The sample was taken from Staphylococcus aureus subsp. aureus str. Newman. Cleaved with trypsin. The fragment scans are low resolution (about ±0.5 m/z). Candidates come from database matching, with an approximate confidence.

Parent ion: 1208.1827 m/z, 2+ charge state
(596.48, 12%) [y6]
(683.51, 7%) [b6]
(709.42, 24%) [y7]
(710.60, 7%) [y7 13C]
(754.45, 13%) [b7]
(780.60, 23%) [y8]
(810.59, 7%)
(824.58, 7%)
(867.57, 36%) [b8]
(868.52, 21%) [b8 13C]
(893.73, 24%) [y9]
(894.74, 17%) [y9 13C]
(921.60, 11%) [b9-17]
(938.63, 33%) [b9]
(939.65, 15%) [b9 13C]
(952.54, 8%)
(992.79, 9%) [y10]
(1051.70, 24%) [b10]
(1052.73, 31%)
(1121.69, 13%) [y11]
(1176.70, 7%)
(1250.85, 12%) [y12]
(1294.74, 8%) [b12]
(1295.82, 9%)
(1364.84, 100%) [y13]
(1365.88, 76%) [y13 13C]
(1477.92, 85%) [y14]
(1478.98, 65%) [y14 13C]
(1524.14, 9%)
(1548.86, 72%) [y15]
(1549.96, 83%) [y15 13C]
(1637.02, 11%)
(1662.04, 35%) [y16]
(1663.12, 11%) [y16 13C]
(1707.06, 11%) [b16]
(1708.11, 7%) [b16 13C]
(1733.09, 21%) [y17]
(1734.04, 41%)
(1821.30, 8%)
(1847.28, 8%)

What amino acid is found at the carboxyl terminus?
K (lysine).

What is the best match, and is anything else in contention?
VVQDQIALAINEEVLALEAAGIK[+8.0142] [confident, 99%]